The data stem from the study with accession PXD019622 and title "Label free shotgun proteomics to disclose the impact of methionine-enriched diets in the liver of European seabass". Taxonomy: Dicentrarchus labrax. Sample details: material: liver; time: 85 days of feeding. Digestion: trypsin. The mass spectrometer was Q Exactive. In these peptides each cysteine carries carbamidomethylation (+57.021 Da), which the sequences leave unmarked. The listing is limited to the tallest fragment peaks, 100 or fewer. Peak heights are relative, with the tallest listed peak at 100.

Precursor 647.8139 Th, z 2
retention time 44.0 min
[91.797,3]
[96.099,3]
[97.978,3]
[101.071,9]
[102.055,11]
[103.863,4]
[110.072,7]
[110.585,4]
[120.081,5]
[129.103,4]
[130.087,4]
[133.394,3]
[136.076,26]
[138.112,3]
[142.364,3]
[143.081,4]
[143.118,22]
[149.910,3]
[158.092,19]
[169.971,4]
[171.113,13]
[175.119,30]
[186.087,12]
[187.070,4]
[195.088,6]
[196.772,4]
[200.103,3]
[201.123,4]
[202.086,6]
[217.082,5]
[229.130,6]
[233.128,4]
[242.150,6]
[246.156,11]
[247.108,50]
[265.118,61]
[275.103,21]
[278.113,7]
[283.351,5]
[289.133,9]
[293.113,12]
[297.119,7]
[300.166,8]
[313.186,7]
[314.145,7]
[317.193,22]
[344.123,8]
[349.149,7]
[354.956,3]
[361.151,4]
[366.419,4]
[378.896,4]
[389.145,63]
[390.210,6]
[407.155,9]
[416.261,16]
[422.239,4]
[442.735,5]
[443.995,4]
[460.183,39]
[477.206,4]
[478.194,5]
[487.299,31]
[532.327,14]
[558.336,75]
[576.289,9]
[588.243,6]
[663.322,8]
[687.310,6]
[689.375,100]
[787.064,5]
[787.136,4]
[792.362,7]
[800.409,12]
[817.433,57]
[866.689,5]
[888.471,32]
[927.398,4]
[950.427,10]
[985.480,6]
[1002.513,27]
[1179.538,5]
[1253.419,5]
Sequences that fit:
  EYNAQMAAVAAR: confident
Modified residues: none; Formula: C54H87N17O18S; Monoisotopic mass: 1293.6136 Da; Mass error: -0.2 ppm; Backbone bonds with an ion: 10 of 11; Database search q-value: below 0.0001; From protein: Leucine-rich repeat-containing protein 59 (lrrc59, A0A8P4G9U0); Position in protein: 201-212
Matched peaks: 101.071 = imm. Q; 102.055 = a1; 136.076 = imm. Y; 143.081 = AA internal; 143.118 = AV-28 internal; 158.092 = y1-17; 171.113 = AV internal; 175.119 = y1; 186.087 = NA internal; 200.103 = AQ internal; 229.130 = y2-17; 242.150 = AAV internal; 246.156 = y2; 265.118 = a2; 275.103 = b2-18; 278.113 = YN internal; 293.113 = b2; 300.166 = y3-17; 313.186 = AAVA internal; 314.145 = NAQ internal; 317.193 = y3; 349.149 = YNA internal; 389.145 = b3-18; 407.155 = b3; 416.261 = y4; 460.183 = b4-18; 477.206 = YNAQ internal; 478.194 = b4; 487.299 = y5; 558.336 = y6; 588.243 = b5-18; 689.375 = y7; 800.409 = y8-17; 817.433 = y8; 888.471 = y9; 985.480 = y10-17; 1002.513 = y10